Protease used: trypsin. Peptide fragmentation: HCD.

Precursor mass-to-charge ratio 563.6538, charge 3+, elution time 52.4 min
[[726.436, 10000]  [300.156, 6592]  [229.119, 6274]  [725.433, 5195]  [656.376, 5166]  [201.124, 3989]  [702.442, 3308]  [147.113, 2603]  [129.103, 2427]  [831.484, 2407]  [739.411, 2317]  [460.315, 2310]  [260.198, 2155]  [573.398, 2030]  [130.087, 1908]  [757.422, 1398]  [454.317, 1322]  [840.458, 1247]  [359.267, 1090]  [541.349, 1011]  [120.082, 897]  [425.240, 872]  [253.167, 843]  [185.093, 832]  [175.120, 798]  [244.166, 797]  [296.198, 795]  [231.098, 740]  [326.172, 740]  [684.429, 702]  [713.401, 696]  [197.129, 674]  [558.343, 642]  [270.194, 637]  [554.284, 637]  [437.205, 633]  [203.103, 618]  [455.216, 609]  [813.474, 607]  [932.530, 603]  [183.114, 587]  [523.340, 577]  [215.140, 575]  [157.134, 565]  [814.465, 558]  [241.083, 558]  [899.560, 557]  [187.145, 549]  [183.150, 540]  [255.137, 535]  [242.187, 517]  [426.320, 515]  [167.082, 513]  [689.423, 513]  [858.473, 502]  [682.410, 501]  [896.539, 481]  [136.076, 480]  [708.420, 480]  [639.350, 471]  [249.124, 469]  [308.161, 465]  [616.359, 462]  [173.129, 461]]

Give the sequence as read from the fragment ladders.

The neutral mass calculated from the precursor m/z 563.6538 and charge 3+ is 1687.940 Da.

y-ion series, C-terminus onward, starting at 19.018 (water plus a proton):
y1 147.113: +128.095 = K
y2 260.198: +113.085 = L/I
y3 359.267: +99.069 = V
y4 460.315: +101.048 = T
y5 573.398: +113.083 = L/I
y6 702.442: +129.044 = E
y7 831.484: +129.042 = E
y8 932.530: +101.046 = T
From the last y ion to the whole peptide (MH+): 756.42 = an unassigned stretch

b ions, from the N-terminus, starting at a proton (1.007):
b2 270.194: +269.187 = possibly L/I + R
b4 454.317: +184.123 = possibly A + L/I
b5 541.349: +87.032 = S
b6 656.376: +115.027 = D
b7 757.422: +101.046 = T
b8 858.473: +101.051 = T

Partial sequence: {269.187}{184.123}SDTTEELTVLK. L stands for leucine or isoleucine, which have the same mass.

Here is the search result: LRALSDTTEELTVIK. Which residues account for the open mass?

269.187: LR, 269.185 by calculation
184.123: AL, 184.121 by calculation
The peptide's calculated mass is 1687.936 Da.

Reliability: very high, 99%
Peak annotations:
y1-H2O	129.103
y1-NH3	130.087
y1	147.113
y2-H2O	242.187
b2-NH3	253.167
y2	260.198
b2	270.194
y3	359.267
a4	426.320
b4	454.317
y4	460.315
b5-H2O	523.340
b5	541.349
y5	573.398
b6-NH3	639.350
b6	656.376
y6-H2O	684.429
y6	702.442
b7-H2O	739.411
b7	757.422
y7-H2O	813.474
y7-NH3	814.465
y7	831.484
b8-H2O	840.458
b8	858.473
y8	932.530